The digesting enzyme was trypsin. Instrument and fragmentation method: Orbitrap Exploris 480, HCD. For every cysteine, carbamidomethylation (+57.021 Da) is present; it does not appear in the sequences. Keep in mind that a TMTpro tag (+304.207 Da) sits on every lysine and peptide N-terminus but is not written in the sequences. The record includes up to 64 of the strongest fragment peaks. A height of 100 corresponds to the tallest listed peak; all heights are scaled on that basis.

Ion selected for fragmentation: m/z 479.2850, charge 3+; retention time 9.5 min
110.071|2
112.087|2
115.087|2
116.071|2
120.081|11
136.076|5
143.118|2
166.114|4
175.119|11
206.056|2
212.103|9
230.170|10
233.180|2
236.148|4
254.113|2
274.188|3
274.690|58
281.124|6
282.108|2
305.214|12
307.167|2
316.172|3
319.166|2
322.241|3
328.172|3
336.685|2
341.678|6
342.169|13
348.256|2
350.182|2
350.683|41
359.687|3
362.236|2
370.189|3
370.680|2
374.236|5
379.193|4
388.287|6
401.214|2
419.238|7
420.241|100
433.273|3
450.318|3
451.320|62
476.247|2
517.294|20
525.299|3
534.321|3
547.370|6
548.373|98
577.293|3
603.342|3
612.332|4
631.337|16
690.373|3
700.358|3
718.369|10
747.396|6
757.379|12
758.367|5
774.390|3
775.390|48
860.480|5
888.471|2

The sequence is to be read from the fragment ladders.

The precursor ion (m/z 479.2850, charge 3+) has a neutral mass of 1434.833 Da.

The b ladder begins at 1.007 (a proton) and is read from the N-terminus:
b1 420.241: +419.234 = D with the terminal +304.21
b2 517.294: +97.053 = P
b3 631.337: +114.043 = N
b4 718.369: +87.032 = S
b5 775.390: +57.021 = G
b6 888.471: +113.081 = L/I
From the end of the b ladder to the whole peptide (MH+, less water): 529.36 = perhaps K(+304.21) + P (order unknown)

So far the sequence reads DPNSGL[529.36], with masses in place of the unread parts. Read L as L or I.

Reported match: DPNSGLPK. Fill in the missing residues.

529.36 = PK[TMTpro] (calculated 529.355)
Total: 1434.833 Da calculated, 1434.833 Da from the precursor.

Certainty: very high
Fragment annotation:
* 212.103 = int. PN
* 274.690 = y2²⁺
* 305.214 = cleaved tag
* 420.241 = b1
* 451.320 = y1
* 517.294 = b2
* 548.373 = y2
* 603.342 = a3
* 631.337 = b3
* 690.373 = a4
* 700.358 = b4-H2O
* 718.369 = b4
* 747.396 = a5
* 757.379 = b5-H2O
* 758.367 = b5-NH3
* 775.390 = b5
* 860.480 = a6
* 888.471 = b6